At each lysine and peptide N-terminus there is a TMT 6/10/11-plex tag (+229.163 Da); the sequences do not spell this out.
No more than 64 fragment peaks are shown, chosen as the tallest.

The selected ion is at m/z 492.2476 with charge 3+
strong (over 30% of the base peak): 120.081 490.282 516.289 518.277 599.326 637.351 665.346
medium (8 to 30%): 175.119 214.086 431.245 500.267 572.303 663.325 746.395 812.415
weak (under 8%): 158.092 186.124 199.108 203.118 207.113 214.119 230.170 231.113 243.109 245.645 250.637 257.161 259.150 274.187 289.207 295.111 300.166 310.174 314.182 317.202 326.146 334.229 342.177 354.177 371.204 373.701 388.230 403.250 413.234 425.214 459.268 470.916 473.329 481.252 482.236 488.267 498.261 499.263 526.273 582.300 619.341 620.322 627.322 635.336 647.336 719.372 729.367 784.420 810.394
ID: SNSFFM[Oxidation]GANVR (99%)
Mods: oxidation on M6 | Elemental formula: C61[13C]4H100N17[15N]O19S | Precursor error: -1.9 ppm | Intensity explained: 86% | Bond coverage: 10 of 10 | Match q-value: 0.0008 | Source protein: GM14349p (anon-WO0153538.36, Q9VAC1) | Position in protein: 116-126 | Residues the ladder does not order: none
What each peak is:
- 120.081: F immonium
- 518.277: b3+
- 516.289: y5+
- 665.346: b4+
- 599.326: y6-CH4SO+
- 637.351: a4+
- 490.282: a3+
- 746.395: y7-CH4SO+
- 431.245: b2+
- 500.267: b3-H2O+
- 663.325: y6+
- 812.415: b5+
- 175.119: y1+
- 459.268: y4+
- 388.230: y3+
- 317.202: b1+
- 647.336: b4-H2O+
- 784.420: a5+
- 230.170: whole tag
- 243.109: int(GAN)
- 371.204: y3-NH3+
- 810.394: y7+
- 499.263: y5-NH3+
- 403.250: a2+
- 257.161: y2-NH3+
- 274.187: y2+
- 186.124: int(NV-CO)
- 158.092: y1-NH3+
- 470.916: p-CH4SO+++
- 214.119: int(NV)
- 342.177: int(GANV)
- 289.207: a1+
- 413.234: b2-H2O+
- 295.111: int(FM[Oxidation])

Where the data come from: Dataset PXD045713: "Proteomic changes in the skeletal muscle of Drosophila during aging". The sample derives from Drosophila melanogaster. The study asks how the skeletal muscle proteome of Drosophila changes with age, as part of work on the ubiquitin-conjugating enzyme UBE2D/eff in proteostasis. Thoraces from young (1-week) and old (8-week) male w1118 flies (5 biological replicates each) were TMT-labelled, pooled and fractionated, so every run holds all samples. Sample conditions: run type: fraction series; strain: w1118; material: thorax (skeletal muscle), male; mixed conditions: age 1 week and 8 weeks; fraction: 3. Digestion protease: trypsin. The measurements used Orbitrap Fusion as the mass spectrometer and HCD for fragmentation.